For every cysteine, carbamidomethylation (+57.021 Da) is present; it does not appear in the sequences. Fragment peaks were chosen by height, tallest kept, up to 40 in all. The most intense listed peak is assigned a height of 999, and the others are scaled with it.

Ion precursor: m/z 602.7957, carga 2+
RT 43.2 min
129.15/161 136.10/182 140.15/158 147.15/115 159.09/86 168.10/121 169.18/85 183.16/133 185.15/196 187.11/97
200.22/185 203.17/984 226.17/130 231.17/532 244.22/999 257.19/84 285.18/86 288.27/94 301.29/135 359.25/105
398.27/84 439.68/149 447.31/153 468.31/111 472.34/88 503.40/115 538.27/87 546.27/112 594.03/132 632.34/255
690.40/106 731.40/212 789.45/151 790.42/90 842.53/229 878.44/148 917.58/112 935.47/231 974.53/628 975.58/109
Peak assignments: 147.15 = y(1) +K, 244.22 = y(2) +P, 359.25 = y(3) +D, 472.34 = y(4) +L, 690.40 = y(5) +W[Dioxidation], 789.45 = y(6) +V, 917.58 = y(8) +GA, 974.53 = y(9) +G, 231.17 = b(2) +TE, 288.27 = b(3) +G, 129.15 = y(1)-H2O, 226.17 = y(2)-H2O, 398.27 = b(5)-H2O, 203.17 = a(2), 594.03 = prec-H2O^2, 790.42 = y(6) isotope, 975.58 = y(9) isotope
First choice: TEGGAVW[Dioxidation]LDPK (fairly high)
Elemental formula: C53H81N13O19 | Calculated monoisotopic mass: 1203.5772 Da | Precursor mass error: -0.3 ppm | Backbone bonds with an ion: 8 of 10 | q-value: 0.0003 | Neutral mass: 1203.577 Da | Residues the ladder does not order: T1-E2, G4-A5

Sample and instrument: The sample: organism: Salmonella enterica serovar Typhimurium; material: cells; medium: M9CA medium with glucose. Proteins were subjected to digestion with trypsin. Spectra from Orbitrap Fusion Lumos. Fragments were measured at unit resolution, so match them within 0.5 m/z.